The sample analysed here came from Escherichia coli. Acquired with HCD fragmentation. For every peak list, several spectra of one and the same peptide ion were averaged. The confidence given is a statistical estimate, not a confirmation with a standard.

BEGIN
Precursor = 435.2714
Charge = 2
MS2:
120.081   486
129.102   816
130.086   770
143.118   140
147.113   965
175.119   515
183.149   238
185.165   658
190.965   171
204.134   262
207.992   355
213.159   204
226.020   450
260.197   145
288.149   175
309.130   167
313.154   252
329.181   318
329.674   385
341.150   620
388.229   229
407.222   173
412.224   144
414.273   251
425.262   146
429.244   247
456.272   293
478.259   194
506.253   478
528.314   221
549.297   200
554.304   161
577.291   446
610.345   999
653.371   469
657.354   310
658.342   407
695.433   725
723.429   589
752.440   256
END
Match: RLWPGIK - 95%
Mods: none
Share of listed intensity explained: 37%
Cleavages seen: 3 of 6
What each peak is: 610.345 (b5) | 147.113 (y1) | 129.102 (y1-H2O) | 130.086 (y1-NH3) | 695.433 (a6) | 723.429 (b6) | 456.272 (b3) | 414.273 (y4) | 260.197 (y2)